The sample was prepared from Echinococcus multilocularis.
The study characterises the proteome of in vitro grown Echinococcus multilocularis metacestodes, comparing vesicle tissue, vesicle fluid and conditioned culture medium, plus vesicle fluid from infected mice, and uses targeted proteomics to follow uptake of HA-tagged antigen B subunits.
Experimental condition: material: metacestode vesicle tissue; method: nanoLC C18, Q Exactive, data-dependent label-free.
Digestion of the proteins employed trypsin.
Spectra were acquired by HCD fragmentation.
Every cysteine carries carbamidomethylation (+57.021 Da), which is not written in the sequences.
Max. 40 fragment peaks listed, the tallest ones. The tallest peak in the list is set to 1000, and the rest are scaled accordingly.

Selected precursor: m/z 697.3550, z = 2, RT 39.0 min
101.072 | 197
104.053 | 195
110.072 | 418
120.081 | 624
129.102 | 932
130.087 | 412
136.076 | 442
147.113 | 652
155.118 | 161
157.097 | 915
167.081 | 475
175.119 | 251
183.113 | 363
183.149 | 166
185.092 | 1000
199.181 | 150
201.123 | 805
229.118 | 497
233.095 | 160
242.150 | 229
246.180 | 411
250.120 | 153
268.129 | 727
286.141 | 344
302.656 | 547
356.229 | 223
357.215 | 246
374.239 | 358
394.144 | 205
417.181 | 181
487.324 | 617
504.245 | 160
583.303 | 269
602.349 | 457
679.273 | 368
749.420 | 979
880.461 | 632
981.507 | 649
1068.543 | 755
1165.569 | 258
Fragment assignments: 185.092 is int. PS | 749.420 is y6+ | 129.102 is y1-H2O+ | 157.097 is int. PS-CO | 201.123 is a2+ | 1068.543 is y9+ | 268.129 is int. PST-H2O | 147.113 is y1+ | 981.507 is y8+ | 880.461 is y7+ | 120.081 is F immonium | 487.324 is y4+ | 229.118 is b2+ | 167.081 is int. PS-H2O | 602.349 is y5+ | 130.087 is y1-NH3+ | 246.180 is y2+ | 679.273 is int. PSTMFD | 374.239 is y3+ | 286.141 is int. PST | 583.303 is y10++ | 357.215 is y3-NH3+ | 242.150 is int. IQ | 356.229 is y3-H2O+ | 394.144 is int. MFD | 101.072 is Q immonium | 104.053 is M immonium | 417.181 is int. PSTM | 233.095 is int. TM | 504.245 is int. FDIQ
Candidate peptides:
1. IDPSTMFDIQVK (0.99)
Modified residues: none
Molecular formula: C62H100N14O20S
Calculated monoisotopic mass: 1392.6959 Da
Bonds covered: 10 of 11
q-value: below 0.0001
From protein: Alpha-1,4 glucan phosphorylase (EmuJ_000501600, A0A068Y3L6)
Position in protein: 555-566
Protein's organism: Echinococcus multilocularis